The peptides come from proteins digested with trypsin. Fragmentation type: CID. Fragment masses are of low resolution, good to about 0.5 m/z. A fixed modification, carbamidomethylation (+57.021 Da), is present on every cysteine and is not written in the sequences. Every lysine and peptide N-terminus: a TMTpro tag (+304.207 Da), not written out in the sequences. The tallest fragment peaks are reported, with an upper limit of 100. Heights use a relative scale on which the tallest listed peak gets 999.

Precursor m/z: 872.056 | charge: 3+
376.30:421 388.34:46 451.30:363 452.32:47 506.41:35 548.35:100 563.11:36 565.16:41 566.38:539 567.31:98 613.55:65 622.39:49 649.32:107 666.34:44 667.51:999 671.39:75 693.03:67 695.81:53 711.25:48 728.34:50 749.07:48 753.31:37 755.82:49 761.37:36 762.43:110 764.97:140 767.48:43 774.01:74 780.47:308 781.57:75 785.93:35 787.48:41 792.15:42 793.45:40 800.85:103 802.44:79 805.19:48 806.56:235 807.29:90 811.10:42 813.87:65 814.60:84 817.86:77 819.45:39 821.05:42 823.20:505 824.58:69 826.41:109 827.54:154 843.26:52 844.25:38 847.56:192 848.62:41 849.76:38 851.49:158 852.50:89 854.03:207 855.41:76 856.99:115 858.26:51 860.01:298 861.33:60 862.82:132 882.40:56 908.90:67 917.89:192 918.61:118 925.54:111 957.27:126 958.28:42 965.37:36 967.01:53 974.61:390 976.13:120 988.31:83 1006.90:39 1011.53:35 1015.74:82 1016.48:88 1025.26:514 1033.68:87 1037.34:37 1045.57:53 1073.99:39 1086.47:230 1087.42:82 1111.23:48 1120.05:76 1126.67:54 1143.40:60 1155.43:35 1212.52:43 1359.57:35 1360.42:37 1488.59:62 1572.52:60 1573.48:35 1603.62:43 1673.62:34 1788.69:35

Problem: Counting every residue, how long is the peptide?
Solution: Residue count: 18.

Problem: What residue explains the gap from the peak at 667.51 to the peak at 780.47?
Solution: The step is 112.96; leucine or isoleucine (L/I) has residue mass 113.08 and matches it.

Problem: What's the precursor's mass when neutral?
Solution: Applying (m/z − 1.00728) × 3 yields 2613.146 Da.

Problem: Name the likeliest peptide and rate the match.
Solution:
#1 APS[Phospho]ADMEGSEEDCALTDK (secure)

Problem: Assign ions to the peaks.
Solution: b(1) (376.30) | y(1) (451.30) | y(1) iso1 (452.32) | y(6)++ (506.41) | y(2)-H2O (548.35) | y(2) (566.38) | y(2) iso1 (567.31) | b(3)-H2O (622.39) | y(3)-H2O (649.32) | y(3) (667.51) | y(9)++ (693.03) | b(11)-H3PO4++ (695.81) | b(5)-H3PO4 (728.34) | b(12)-H3PO4++ (753.31) | y(4)-H2O (762.43) | y(11)++ (764.97) | y(4) (780.47) | y(4) iso1 (781.57) | b(12)++ (802.44) | b(5) (826.41) | y(5) (851.49) | y(5) iso1 (852.50) | b(13)++ (882.40) | b(14)-H2O++ (908.90) | b(14)++ (917.89) | b(15)-H3PO4++ (925.54) | b(15)-H2O++ (965.37) | b(15)++ (974.61) | b(16)-H3PO4++ (976.13) | y(15)++ (988.31) | y(6) (1011.53) | b(16)++ (1025.26) | b(17)-H3PO4++ (1033.68) | b(8)-H3PO4 (1045.57) | b(7) (1086.47) | b(7) iso1 (1087.42) | y(17)++ (1120.05) | y(7) (1126.67) | b(8) (1143.40) | b(9)-H2O (1212.52) | b(10) (1359.57) | b(10) iso1 (1360.42) | b(11) (1488.59) | b(12) (1603.62)

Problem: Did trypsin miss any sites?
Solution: No.

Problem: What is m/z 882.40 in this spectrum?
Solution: m/z 882.40 is labelled b(13)++, which refers to the first 13 residues (APSADMEGSEEDC), charge 2+.

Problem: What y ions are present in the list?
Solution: y1, y2, y3, y4, y5, y6, y7, y9, y11, y15 and y17.